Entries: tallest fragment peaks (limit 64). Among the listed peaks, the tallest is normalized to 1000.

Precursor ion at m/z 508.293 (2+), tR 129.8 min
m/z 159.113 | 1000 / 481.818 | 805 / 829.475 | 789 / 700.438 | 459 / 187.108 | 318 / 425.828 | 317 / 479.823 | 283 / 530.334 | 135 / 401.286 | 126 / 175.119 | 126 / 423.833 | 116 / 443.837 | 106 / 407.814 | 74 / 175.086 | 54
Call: SVEGIELLR, probability 0.99
Elemental formula: C44H78N12O15
Calculated monoisotopic mass: 1014.5710 Da
Intensity explained: 63%
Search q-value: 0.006
Measured neutral mass: 1014.571 Da
Order not shown by the fragments: S1-V2, G4-I5
Annotated peaks: a2 at 159.113, y7 at 829.475, y6 at 700.438, b2 at 187.108, y4 at 530.334, y3 at 401.286, y1 at 175.119

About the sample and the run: The sample: organism: Trichodesmium; material: colonies of mixed morphology; setting: open ocean surface, subtropical Atlantic; extract: SDS protein extract, tryptic digest. The enzyme used for digestion was trypsin. The peptides were measured on Q Exactive HF.